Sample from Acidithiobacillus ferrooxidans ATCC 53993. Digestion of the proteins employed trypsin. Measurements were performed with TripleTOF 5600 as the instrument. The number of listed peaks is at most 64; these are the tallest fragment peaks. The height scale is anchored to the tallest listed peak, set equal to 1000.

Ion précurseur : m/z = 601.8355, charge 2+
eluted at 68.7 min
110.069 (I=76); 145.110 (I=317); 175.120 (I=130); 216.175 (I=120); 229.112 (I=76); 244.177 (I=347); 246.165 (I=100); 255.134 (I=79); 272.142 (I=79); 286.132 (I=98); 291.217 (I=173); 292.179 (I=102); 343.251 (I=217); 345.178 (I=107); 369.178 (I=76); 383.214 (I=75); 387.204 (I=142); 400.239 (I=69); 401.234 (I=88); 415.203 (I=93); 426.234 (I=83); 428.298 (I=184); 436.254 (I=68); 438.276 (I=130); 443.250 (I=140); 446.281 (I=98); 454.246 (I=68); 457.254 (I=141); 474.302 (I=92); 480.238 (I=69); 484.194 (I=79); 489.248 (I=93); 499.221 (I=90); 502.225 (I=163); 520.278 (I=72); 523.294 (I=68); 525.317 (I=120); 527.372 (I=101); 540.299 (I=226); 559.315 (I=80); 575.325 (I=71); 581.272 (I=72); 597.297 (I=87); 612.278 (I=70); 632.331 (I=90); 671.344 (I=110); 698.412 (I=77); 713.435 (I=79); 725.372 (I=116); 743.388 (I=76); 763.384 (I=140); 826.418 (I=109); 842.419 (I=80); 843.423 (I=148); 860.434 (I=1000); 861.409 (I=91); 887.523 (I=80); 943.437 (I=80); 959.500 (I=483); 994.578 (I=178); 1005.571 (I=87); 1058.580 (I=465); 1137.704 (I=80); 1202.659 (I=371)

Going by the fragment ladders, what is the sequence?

The 2+ precursor at m/z 601.8355 corresponds to a neutral mass of 1201.656 Da.

y series read C-terminus first; origin at water plus a proton (19.018):
y1 175.120: +156.102 = R
y 446.281: +271.161 = an open gap
y 575.325: +129.044 = E
y 632.331: +57.006 = G
y 763.384: +131.053 = M
y 860.434: +97.050 = P
y 959.500: +99.066 = V
Mass difference, last y ion to MH+: 243.16 = V with the terminal +144.10

b-ion ladder, read starting at the N-terminus, from a single proton (1.007):
b1 244.177: +243.170 = V with the terminal +144.10
b2 343.251: +99.074 = V

Putting the steps together: [+144.1021]-VVPMGE<gap 271.161>R. This is not a full sequence.

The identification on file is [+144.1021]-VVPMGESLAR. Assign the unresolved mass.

SLA weighs 271.153, for the gap of 271.161.
Peptide mass: 1201.661 Da (calculated).

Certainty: 99%
Fragment ions:
145.110,tag ion
175.120,y1
244.177,b1
343.251,b2
446.281,y4
575.325,y5
632.331,y6
763.384,y7
826.418,b7-H2O
842.419,y8-H2O
843.423,y8-NH3
860.434,y8
959.500,y9